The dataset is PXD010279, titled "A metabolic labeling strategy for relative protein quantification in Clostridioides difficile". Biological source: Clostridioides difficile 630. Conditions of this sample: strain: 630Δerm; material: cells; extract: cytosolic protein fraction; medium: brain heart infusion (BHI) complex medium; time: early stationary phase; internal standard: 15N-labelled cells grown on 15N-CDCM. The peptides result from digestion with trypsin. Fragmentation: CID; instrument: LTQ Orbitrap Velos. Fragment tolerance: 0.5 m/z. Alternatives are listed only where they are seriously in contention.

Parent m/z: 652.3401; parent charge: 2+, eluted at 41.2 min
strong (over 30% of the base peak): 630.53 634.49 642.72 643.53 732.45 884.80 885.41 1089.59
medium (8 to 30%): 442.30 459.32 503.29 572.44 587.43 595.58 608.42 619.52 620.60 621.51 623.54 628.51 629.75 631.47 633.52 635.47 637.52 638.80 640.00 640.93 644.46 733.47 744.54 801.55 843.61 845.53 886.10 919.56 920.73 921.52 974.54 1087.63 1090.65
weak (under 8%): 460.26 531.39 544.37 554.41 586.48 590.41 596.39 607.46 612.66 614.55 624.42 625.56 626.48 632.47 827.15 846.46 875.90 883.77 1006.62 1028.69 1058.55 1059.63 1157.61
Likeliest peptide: LTDEITQNIEK (secure)
Mods: none; Formula: C55H94N14O22; Monoisotopic mass: 1302.6667 Da; Share of listed intensity explained: 33%; Bond coverage: 7 of 10; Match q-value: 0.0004; Source protein: S1 RNA-binding domain-containing protein (CD630_01450, Q18CN4); Position in protein: 80-90; Species: Clostridioides difficile
Assigned peaks: 503.29 y4, 732.45 y6 +TQ, 845.53 y7 +I, 974.54 y8 +E, 1089.59 y9 +D, 459.32 b4, 572.44 b5 +I, 801.55 b7 +TQ, 1028.69 b9 +NI, 1157.61 b10 +E, 554.41 b5-H2O, 544.37 a5, 643.53 p-H2O 2+, 733.47 y6 M+1, 846.46 y7 M+1, 1090.65 y9 M+1